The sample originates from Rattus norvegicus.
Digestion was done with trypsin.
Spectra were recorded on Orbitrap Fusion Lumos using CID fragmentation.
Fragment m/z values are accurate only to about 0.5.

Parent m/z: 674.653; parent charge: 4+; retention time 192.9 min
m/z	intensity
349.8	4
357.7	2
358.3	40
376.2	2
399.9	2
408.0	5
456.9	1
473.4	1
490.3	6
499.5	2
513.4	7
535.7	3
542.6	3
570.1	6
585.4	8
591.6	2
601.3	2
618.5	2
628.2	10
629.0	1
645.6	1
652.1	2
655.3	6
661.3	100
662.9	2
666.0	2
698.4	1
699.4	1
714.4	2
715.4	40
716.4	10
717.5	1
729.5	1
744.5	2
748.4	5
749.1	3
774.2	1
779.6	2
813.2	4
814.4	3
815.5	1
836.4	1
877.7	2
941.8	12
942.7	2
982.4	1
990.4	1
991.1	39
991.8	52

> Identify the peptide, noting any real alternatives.
[TMT6plex]-DQLIVNLLK[TMT6plex]EEQVPQNK[TMT6plex], 0.99

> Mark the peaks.
358.3 -> y_1-H2O or y_4++, 376.2 -> y_1, 408.0 -> y_5++, 490.3 -> y_2, 570.1 -> b_8++, 618.5 -> y_3, 715.4 -> y_4, 716.4 -> y_4 isotope, 748.4 -> b_9++, 779.6 -> y_9++, 813.2 -> b_10++, 877.7 -> b_11++, 941.8 -> b_12++, 991.1 -> b_13++

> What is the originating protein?
L-lactate dehydrogenase A chain (Ldha, P04642), residues 6 to 22 (other genes whose proteins hold it: 3).

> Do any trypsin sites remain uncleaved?
Missed cleavage count: 1; located after K9.